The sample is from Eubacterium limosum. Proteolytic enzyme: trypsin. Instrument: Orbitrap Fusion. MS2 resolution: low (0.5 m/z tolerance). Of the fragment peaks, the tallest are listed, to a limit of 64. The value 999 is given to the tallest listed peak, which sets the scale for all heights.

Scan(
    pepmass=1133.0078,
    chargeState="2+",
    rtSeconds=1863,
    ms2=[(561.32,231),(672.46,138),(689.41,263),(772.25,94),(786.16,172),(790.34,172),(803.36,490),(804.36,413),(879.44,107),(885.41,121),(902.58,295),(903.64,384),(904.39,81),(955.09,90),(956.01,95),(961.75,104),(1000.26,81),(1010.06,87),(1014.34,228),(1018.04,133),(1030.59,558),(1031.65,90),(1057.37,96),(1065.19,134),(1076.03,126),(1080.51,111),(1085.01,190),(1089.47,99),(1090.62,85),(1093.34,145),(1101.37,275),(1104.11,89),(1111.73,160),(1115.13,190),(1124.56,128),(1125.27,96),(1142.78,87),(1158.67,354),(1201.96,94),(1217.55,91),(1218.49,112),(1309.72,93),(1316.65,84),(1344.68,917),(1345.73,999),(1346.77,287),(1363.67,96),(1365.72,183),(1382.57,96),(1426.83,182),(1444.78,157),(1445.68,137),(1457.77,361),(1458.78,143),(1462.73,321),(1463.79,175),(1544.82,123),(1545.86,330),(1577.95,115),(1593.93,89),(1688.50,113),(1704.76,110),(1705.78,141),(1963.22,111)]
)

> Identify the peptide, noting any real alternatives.
TEDDM(ox)LSIWQQVNQEQER
Confidence: very high
Next best: -

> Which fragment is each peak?
ion	m/z
y4	561.32
y5	689.41
b7-H2O	790.34
y6	803.36
y7-NH3	885.41
y7	902.58
y16++	1018.04
y8	1030.59
y8 iso1	1031.65
b9-H2O	1089.47
b9-H2O iso1	1090.62
y9	1158.67
b10-H2O	1217.55
b10-NH3	1218.49
y10	1344.68
b11-H2O	1345.73
b11-H2O iso1	1346.77
b11	1363.67
b12-H2O	1444.78
y11	1457.77
y11 iso1	1458.78
b12	1462.73
b12 iso1	1463.79
y12	1544.82
b14	1704.76
b14 iso1	1705.78

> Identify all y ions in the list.
y4, y5, y6, y7, y8, y9, y10, y11, y12 and y16.

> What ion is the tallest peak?
That peak, m/z 1345.73, is b11-H2O: the first 11 residues (TEDDMLSIWQQ), charge 1+ after loss of water.

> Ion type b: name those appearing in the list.
b11, b12 and b14.